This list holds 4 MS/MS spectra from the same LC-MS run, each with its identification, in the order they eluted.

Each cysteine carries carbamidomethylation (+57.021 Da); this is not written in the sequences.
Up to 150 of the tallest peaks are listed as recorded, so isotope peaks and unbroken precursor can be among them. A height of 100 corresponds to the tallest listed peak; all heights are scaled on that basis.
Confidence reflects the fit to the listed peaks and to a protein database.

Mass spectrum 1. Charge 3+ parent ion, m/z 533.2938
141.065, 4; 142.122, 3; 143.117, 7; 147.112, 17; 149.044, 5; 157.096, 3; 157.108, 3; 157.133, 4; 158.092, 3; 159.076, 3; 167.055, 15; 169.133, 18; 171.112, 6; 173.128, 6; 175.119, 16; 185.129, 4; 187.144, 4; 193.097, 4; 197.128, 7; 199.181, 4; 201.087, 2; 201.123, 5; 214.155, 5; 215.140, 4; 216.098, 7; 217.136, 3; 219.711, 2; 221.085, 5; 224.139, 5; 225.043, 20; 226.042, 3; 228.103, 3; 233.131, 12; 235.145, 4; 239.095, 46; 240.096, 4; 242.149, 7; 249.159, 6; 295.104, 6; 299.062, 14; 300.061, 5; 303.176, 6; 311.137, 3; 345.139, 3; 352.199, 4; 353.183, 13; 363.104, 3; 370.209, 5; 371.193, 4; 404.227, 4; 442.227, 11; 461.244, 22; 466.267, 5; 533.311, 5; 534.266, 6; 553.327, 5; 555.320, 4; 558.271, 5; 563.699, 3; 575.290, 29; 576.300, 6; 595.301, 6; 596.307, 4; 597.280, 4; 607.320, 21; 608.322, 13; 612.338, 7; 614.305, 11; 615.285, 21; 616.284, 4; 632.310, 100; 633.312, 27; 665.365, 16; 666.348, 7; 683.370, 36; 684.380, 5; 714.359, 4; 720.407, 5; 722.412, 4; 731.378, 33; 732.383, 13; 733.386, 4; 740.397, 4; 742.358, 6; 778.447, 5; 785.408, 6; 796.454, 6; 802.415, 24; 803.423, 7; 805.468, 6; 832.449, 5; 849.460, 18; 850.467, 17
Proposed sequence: QIQIEAIAVGNGTAGR - confident, 99%
Cleavages seen: 12 of 15; Precursor neutral mass: 1596.860 Da
Fragment assignments: 632.310 [y7], 683.370 [b6], 731.378 [y8], 575.290 [y6], 633.312 [y7 isotope], 802.415 [y9], 461.244 [y5], 615.285 [y7-NH3], 665.365 [b6-H2O], 175.119 [y1], 732.383 [y8 isotope], 353.183 [b3-NH3], 614.305 [y7-H2O], 442.227 [QIEA internal], 612.338 [b5], 242.149 [b2], 143.117 [AV-CO internal], 803.423 [y9 isotope], 666.348 [b6-NH3], 303.176 [y3], 595.301 [b5-NH3], 171.112 [AV internal], 796.454 [b7], 214.155 [a2], 466.267 [b4-NH3], 370.209 [b3], 224.139 [b2-H2O], 778.447 [b7-H2O], 714.359 [y8-NH3], 596.307 [b5-NH3 isotope], 371.193 [QIE internal], 616.284 [y7-NH3 isotope], 157.133 [AI-CO internal], 185.129 [AI internal], 352.199 [b3-H2O], 404.227 [y4], 733.386 [y8 2nd isotope], 141.065 [GT-H2O internal], 158.092 [y1-NH3], 159.076 [GT internal], 157.096 [VG internal], 157.108 [y1-H2O], 201.087 [EA internal]

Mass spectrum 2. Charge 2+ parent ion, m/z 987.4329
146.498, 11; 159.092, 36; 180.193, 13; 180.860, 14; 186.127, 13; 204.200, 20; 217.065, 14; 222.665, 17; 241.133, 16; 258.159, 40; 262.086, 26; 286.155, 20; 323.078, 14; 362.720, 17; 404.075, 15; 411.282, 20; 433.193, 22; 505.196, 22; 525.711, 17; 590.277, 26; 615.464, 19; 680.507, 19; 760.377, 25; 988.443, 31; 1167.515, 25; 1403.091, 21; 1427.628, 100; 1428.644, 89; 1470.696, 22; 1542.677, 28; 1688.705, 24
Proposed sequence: WVM(+15.99)NPYDEYAVEEANK - probable, 90%
Cleavages seen: 6 of 15; Protein match: Electron transfer flavoprotein subunit beta (B9G79_00050, A0A1Z3N3K9); Taxon: Bdellovibrio bacteriovorus; Precursor neutral mass: 1972.851 Da
Fragment assignments: 1427.628 [y12], 258.159 [a2], 159.092 [W immonium], 590.277 [y5], 262.086 [M(+15.99)N internal], 760.377 [y7], 1167.515 [y10], 1688.705 [y14], 505.196 [PYDE internal], 433.193 [b3], 286.155 [b2]

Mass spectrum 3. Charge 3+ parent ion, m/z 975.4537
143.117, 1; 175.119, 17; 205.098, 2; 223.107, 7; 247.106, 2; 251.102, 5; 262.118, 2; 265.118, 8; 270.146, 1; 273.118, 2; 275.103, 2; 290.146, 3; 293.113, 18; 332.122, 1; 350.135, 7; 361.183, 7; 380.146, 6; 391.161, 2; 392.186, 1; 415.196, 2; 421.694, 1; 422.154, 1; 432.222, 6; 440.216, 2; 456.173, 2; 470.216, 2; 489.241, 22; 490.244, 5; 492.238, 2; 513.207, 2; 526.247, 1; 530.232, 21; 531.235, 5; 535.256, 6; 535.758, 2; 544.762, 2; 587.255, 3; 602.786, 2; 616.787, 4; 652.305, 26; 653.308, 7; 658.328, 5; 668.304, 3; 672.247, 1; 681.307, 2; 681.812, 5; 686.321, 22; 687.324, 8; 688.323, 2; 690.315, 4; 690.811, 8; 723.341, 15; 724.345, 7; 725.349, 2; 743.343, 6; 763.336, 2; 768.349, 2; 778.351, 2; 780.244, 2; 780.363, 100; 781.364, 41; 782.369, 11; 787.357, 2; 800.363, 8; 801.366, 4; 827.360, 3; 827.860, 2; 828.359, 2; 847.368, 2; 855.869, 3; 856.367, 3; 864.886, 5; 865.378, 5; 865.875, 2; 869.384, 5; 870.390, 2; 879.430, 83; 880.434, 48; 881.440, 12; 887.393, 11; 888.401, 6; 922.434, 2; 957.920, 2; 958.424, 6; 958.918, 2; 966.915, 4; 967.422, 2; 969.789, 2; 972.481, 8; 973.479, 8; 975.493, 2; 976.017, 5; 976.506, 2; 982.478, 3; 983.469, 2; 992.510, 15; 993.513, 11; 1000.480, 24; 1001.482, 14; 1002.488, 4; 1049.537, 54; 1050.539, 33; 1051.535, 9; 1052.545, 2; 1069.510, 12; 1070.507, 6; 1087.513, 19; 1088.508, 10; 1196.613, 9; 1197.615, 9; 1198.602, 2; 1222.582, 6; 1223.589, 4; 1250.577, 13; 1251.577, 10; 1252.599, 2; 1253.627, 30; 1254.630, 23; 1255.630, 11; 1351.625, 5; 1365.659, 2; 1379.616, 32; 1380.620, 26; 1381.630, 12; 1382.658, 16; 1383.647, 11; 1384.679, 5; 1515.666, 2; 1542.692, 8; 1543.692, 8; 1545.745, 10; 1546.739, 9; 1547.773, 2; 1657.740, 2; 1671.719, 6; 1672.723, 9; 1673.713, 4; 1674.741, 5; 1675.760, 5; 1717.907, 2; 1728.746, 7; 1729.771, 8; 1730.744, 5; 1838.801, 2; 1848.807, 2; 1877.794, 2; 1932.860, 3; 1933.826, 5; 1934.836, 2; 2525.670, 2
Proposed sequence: RSNGDGVGGSISYEYEGFGIVGAYGAADR - confident, 99%
Cleavages seen: 24 of 28; Protein match: Outer membrane porin F (ompF, P02931); Taxon: Escherichia coli; Precursor neutral mass: 2923.339 Da
Fragment assignments: 780.363 [y8], 879.430 [y9], 1049.537 [y11], 880.434 [y9 isotope], 781.364 [y8 isotope], 1050.539 [y11 isotope], 1379.616 [b14], 1253.627 [y13], 652.305 [y6], 1380.620 [b14 isotope], 1000.480 [b11], 1254.630 [y13 isotope], 489.241 [y5], 686.321 [b7], 530.232 [b5], 1087.513 [b12], 293.113 [YE internal], 175.119 [y1], 1382.658 [y14], 723.341 [y7], 992.510 [y10], 1001.482 [b11 isotope], 1250.577 [b13], 1381.630 [b14 2nd isotope], 1069.510 [b12-H2O], 881.440 [y9 2nd isotope], 887.393 [b10], 782.369 [y8 2nd isotope], 1255.630 [y13 2nd isotope], 993.513 [y10 isotope], 1251.577 [b13 isotope], 1545.745 [y15], 1088.508 [b12 isotope], 1051.535 [y11 2nd isotope], 1546.739 [y15 isotope], 1196.613 [y12], 1197.615 [y12 isotope], 1672.723 [b16 isotope], 265.118 [YE-CO internal], 1542.692 [b15], 973.479 [a11 isotope], 972.481 [a11], 1543.692 [b15 isotope], 690.811 [b14 2+ isotope], 800.363 [b9], 687.324 [b7 isotope], 653.308 [y6 isotope], 724.345 [y7 isotope], 350.135 [YEG internal], 361.183 [y3], 1728.746 [b17], 223.107 [SY-CO internal], 743.343 [b8], 380.146 [SYE internal], 535.256 [b12-H2O 2+], 1222.582 [a13], 888.401 [b10 isotope], 1671.719 [b16], 432.222 [y4], 1070.507 [b12-H2O isotope], 251.102 [SY internal], 490.244 [y5 isotope], 658.328 [a7], 864.886 [b17 2+], 531.235 [b5 isotope], 869.384 [b10-H2O], 1351.625 [a14], 690.315 [b14 2+], 1673.713 [b16 2nd isotope], 616.787 [b13-H2O 2+], 1002.488 [b11 2nd isotope], 801.366 [b9 isotope], 966.915 [b19 2+], 1223.589 [a13 isotope], 827.360 [b16-H2O 2+], 290.146 [y2], 982.478 [b11-H2O], 855.869 [b17-H2O 2+], 856.367 [b17-H2O 2+ isotope], 668.304 [b7-H2O], 587.255 [b6], 969.789 [precursor-NH3 3+], 957.920 [b19-H2O 2+], 763.336 [y8-NH3], 262.118 [GFG internal], 681.307 [b14-H2O 2+], 273.118 [y2-NH3], 205.098 [GF internal], 275.103 [YE-H2O internal], 513.207 [b5-NH3], 870.390 [b10-H2O isotope], 1052.545 [y11 3rd isotope], 725.349 [y7 2nd isotope], 967.422 [b19 2+ isotope], 535.758 [b12-H2O 2+ isotope], 827.860 [b16-H2O 2+ isotope], 828.359 [b16-H2O 2+ 2nd isotope], 456.173 [YEY internal], 415.196 [y4-NH3], 688.323 [b7 2nd isotope], 440.216 [y9 2+], 1657.740 [y16-NH3], 391.161 [EGFG internal], 332.122 [YEG-H2O internal], 422.154 [EYE internal]

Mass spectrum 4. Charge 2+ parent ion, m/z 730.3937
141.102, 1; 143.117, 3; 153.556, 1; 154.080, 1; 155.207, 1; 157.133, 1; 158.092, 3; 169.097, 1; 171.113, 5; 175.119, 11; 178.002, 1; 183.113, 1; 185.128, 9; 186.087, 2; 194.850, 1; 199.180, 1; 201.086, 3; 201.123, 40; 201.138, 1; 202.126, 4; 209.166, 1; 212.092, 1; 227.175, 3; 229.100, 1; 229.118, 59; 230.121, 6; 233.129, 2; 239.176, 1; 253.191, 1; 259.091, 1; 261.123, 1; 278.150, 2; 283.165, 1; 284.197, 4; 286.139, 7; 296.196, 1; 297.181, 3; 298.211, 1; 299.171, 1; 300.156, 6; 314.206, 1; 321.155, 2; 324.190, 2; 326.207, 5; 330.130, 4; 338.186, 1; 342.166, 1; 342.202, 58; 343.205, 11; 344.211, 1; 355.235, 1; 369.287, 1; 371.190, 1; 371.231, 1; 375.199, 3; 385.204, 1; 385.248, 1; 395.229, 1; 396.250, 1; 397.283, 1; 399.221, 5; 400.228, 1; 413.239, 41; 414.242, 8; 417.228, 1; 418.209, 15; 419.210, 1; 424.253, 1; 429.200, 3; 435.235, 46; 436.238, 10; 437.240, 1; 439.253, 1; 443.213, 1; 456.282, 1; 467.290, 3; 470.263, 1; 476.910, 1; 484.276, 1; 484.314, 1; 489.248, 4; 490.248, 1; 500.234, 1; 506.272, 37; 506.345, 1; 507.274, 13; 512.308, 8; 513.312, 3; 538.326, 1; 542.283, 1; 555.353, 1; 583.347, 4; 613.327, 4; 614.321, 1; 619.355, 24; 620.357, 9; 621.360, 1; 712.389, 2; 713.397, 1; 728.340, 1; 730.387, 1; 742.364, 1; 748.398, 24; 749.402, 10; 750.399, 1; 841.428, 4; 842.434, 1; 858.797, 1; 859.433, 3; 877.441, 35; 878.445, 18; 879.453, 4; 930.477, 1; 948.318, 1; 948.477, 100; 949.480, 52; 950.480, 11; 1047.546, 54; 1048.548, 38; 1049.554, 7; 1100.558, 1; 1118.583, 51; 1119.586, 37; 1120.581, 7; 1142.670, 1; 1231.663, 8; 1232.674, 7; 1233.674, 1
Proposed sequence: DLLAVAEELAPYR - confident, 99%
Cleavages seen: 11 of 12; Protein match: Adenylosuccinate synthetase (purA, Q6MN06); Taxon: Bdellovibrio bacteriovorus; Precursor neutral mass: 1458.773 Da
Fragment assignments: 948.477 [y8], 229.118 [b2], 342.202 [b3], 1047.546 [y9], 949.480 [y8 isotope], 1118.583 [y10], 435.235 [y3], 413.239 [b4], 201.123 [a2], 1048.548 [y9 isotope], 506.272 [y4], 1119.586 [y10 isotope], 877.441 [y7], 748.398 [y6], 619.355 [y5], 878.445 [y7 isotope], 418.209 [y3-NH3], 507.274 [y4 isotope], 950.480 [y8 2nd isotope], 343.205 [b3 isotope], 175.119 [y1], 436.238 [y3 isotope], 749.402 [y6 isotope], 185.128 [LA internal], 620.357 [y5 isotope], 414.242 [b4 isotope], 512.308 [b5], 1231.663 [y11], 1232.674 [y11 isotope], 1049.554 [y9 2nd isotope], 1120.581 [y10 2nd isotope], 300.156 [VAE internal], 230.121 [b2 isotope], 171.113 [AV internal], 583.347 [b6], 879.453 [y7 2nd isotope], 284.197 [LAV internal], 202.126 [a2 isotope], 841.428 [b8], 489.248 [y4-NH3], 330.130 [AEE internal], 158.092 [y1-NH3], 513.312 [b5 isotope], 227.175 [LL internal], 201.086 [AE internal], 143.117 [AV-CO internal], 859.433 [y7-H2O], 429.200 [VAEE internal], 712.389 [b7], 324.190 [b3-H2O], 233.129 [PY-CO internal], 321.155 [y2-NH3], 1233.674 [y11 2nd isotope], 419.210 [y3-NH3 isotope], 443.213 [AEEL internal], 484.314 [a5], 261.123 [PY internal], 199.180 [LL-CO internal], 157.133 [LA-CO internal], 371.190 [AVAE internal], 259.091 [EE internal], 621.360 [y5 2nd isotope], 842.434 [b8 isotope], 314.206 [a3], 141.102 [AP-CO internal], 750.399 [y6 2nd isotope], 298.211 [LLA internal], 555.353 [a6], 395.229 [b4-H2O], 344.211 [b3 2nd isotope], 713.397 [b7 isotope], 169.097 [AP internal], 338.186 [y2], 490.248 [y4-NH3 isotope], 437.240 [y3 2nd isotope], 397.283 [LLAV internal], 355.235 [LAVA internal]

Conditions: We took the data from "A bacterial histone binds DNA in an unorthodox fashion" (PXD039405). Sample conditions: organism: Bdellovibrio bacteriovorus; material: cells; extract: whole cell extract; method: Q Exactive, HCD, 120 min gradient. The peptides come from proteins digested with trypsin. The experiment used HCD for fragmentation.